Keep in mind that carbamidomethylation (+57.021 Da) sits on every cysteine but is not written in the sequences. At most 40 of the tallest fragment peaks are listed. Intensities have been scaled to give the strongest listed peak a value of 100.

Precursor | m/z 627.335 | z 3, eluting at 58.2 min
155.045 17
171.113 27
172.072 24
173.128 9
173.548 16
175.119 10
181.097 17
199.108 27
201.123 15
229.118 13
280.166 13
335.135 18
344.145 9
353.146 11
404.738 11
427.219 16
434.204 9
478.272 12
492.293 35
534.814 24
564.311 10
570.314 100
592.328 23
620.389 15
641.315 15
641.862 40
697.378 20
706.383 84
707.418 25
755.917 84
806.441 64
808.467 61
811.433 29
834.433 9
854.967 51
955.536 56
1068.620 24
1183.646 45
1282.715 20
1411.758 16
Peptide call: GNPTVEVDLYTAKGLFR (99%)
Chemical formula: C85H134N22O26
Calculated mass: 1878.9840 Da
Bonds covered: 11 of 16
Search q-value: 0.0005
Residues whose order the peaks leave open: G1-N2, Y10-A12, G14-F16
Peak assignments:
ion	m/z
y1 +R	175.119
y4 +GLF	492.293
y5 +K	620.389
y8 +YTA	955.536
y8++	478.272
y9 +L	1068.620
y9++	534.814
y10 +D	1183.646
y10++	592.328
y11 +V	1282.715
y11++	641.862
y12 +E	1411.758
y12++	706.383
y13++ +V	755.917
y14++ +T	806.441
y15++ +P	854.967
y15+++	570.314
b2 +GN	172.072
y12-H2O++	697.378
b2-NH3	155.045
b4-NH3	353.146
int. GL	171.113
int. TV-CO	173.128
int. PT-H2O	181.097
int. PT	199.108
int. TV	201.123
int. VE	229.118
int. EVD	344.145
int. PTVE	427.219
int. PTVEVD	641.315

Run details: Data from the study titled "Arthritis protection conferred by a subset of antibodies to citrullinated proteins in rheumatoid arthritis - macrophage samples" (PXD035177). The origin of the sample is Mus musculus. Recorded for this sample: material: macrophage protein extract; treatment: LPS stimulation overnight; dose: 500 ng/ml LPS; extract: immunoprecipitation with biotinylated monoclonal antibody. Protease for the digest: trypsin. Spectra from Orbitrap Fusion Lumos, fragmentation method HCD.